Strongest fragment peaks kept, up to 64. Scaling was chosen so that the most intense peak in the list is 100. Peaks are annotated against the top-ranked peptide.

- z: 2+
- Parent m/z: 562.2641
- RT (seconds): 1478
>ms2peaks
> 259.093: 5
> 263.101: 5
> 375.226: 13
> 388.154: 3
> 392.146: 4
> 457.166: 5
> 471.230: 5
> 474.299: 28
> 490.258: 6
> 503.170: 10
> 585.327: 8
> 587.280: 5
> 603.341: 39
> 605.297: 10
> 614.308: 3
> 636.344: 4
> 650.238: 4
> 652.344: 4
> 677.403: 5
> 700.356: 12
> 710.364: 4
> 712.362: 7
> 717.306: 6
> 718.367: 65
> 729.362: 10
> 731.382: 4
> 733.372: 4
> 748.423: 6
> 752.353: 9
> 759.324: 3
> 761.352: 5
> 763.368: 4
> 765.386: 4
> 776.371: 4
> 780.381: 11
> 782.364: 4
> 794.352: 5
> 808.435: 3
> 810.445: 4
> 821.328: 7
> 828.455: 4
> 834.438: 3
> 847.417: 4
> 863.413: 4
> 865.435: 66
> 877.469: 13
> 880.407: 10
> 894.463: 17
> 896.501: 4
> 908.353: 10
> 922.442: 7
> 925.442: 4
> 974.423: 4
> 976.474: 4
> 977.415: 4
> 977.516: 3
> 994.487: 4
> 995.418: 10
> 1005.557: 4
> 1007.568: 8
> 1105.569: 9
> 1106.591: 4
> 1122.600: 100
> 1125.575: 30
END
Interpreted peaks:
375.226 → y3 +SRI
474.299 → y4 +V
603.341 → y5 +E
718.367 → y6 +D
865.435 → y7 +F
994.487 → y8 +E
259.093 → b2 +EE
650.238 → b5 +FDE
585.327 → y5-H2O
700.356 → y6-H2O
847.417 → y7-H2O
976.474 → y8-H2O
977.415 → y8-NH3
388.154 → b3-H2O
503.170 → b4-H2O
974.423 → b8-H2O
392.146 → int(EFD)
Match: EEFDEVSRI - confident, 99%
Mods: none | Chemical formula: C48H74N12O19 | Theoretical neutral mass: 1122.5193 Da | Share of listed intensity explained: 41% | Backbone bonds with an ion: 6 of 8 | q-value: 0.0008 | Protein: Signal transducer and activator of transcription 1-alpha/beta (STAT1, P42224) | Location: 729-737 | Protein's organism: Homo sapiens | Observed mass: 1122.514 Da | Order not shown by the fragments: S7-I9

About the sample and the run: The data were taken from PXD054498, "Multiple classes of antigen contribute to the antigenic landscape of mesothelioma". Sample from Homo sapiens. Conditions of this sample: material: pleural effusion cells; clinical group: epithelioid malignant pleural mesothelioma; extract: HLA class I peptides (W6/32 immunoprecipitation). Peptides analyzed as is, no protease digest. Acquired on Bruker Daltonics timsTOF series.